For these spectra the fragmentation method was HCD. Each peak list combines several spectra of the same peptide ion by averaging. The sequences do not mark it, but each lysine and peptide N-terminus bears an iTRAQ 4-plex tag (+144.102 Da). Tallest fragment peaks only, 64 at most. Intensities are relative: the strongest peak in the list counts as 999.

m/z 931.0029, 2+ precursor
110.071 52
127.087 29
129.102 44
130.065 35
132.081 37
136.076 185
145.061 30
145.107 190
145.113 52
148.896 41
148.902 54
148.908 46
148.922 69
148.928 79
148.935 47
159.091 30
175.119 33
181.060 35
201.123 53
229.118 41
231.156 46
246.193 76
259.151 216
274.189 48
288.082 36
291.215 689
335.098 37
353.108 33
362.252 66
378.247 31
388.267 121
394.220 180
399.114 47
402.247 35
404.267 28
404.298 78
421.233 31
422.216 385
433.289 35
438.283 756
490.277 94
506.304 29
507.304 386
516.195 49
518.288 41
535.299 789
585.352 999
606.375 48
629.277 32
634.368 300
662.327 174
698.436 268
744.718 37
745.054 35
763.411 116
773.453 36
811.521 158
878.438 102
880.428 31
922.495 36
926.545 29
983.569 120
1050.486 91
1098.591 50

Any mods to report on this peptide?
Negative.

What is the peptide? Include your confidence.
{"NYIVEDGDIIFFK": "very high, 99%"}

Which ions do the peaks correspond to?
136.076 = immonium Y | 145.107 = cleaved tag | 201.123 = int(VE-CO) | 229.118 = int(VE) | 231.156 = a1+ | 259.151 = b1+ | 274.189 = y1-NH3+ | 288.082 = int(DGD) | 291.215 = y1+ | 394.220 = a2+ | 422.216 = b2+ | 438.283 = y2+ | 507.304 = a3+ | 535.299 = b3+ | 585.352 = y3+ | 606.375 = a4+ | 634.368 = b4+ | 698.436 = y4+ | 763.411 = b5+ | 811.521 = y5+ | 878.438 = b6+ | 922.495 = prec-NH3++ | 926.545 = y6+ | 983.569 = y7+ | 1050.486 = b8+ | 1098.591 = y8+

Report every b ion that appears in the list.
b1, b2, b3, b4, b5, b6 and b8.

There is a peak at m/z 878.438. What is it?
For m/z 878.438, the assignment is b6+: the first 6 residues (NYIVED), charge 1+.

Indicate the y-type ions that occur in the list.
y1, y2, y3, y4, y5, y6, y7 and y8.